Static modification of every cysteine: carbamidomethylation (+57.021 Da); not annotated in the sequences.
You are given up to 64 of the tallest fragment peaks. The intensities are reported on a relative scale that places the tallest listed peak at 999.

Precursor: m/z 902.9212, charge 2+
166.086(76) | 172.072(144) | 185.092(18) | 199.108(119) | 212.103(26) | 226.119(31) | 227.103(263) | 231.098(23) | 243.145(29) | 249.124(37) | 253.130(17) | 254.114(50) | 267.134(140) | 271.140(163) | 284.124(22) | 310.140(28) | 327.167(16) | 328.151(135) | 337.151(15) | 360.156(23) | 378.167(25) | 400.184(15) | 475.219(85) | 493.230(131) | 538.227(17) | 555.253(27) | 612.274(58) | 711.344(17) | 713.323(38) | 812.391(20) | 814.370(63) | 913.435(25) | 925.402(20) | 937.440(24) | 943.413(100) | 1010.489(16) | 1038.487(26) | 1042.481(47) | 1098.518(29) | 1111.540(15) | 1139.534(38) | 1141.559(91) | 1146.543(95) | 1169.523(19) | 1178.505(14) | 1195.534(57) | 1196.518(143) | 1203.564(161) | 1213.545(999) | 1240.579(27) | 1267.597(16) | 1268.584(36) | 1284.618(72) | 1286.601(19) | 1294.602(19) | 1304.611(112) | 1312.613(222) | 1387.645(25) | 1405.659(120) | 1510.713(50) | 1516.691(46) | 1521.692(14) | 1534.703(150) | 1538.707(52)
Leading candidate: NGVETTGPARDDVPETF - 0.99
Mods: none
Molecular formula: C76H117N21O30
Mass error: +0.2 ppm
Matched intensity: 83%
Protein match: Sodium/potassium-transporting ATPase subunit beta-1 (nkb-1, Q93235)
Position in protein: 13-29
Neutral mass: 1803.828 Da
Peptide ends: one end was not made by the enzyme
Interpreted peaks: 166.086: y1 | 172.072: b2 | 199.108: int(PE-CO) | 226.119: int(GPA) | 227.103: int(PE) | 231.098: int(ET) | 243.145: a3 | 249.124: y2-H2O | 253.130: b3-H2O | 254.114: b3-NH3 | 267.134: y2 | 271.140: b3 | 310.140: int(PET-H2O) | 327.167: int(TGPA) | 328.151: int(PET) | 378.167: y3-H2O | 400.184: b4 | 475.219: y4-H2O | 493.230: y4 | 555.253: int(PARDD) | 1098.518: b11 | 1146.543: y10 | 1195.534: b12-H2O | 1196.518: b12-NH3 | 1203.564: y11 | 1213.545: b12 | 1284.618: a13 | 1286.601: y12-H2O | 1294.602: b13-H2O | 1304.611: y12 | 1312.613: b13 | 1387.645: y13-H2O | 1405.659: y13 | 1510.713: a15 | 1516.691: y14-H2O | 1521.692: b15-NH3 | 1534.703: y14 | 1538.707: b15

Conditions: The material is from Caenorhabditis elegans. Meiotic nuclei isolated from young adults; anti-HA immunoprecipitation of SYP-4::HA, SDS-PAGE, in-gel trypsin or chymotrypsin digestion; nanoLC C18 (HSS T3) coupled to Orbitrap Fusion Lumos, positive mode, data-dependent MS/MS; Mascot search with phospho (STY). Recorded for this sample: strain: syp-4::ha(ie29); gfp::cosa-1(meIs8); genotype: HA-tagged SYP-4, GFP-tagged COSA-1; material: meiotic nuclei from germline; time: young adult (48 hours after L1); medium: peptone-enriched nematode growth medium with E. coli OP50; treatment: bait: anti-HA antibody (SYP-4::HA); extract: anti-HA immunoprecipitation, in-gel digestion. Protease for the digest: chymotrypsin.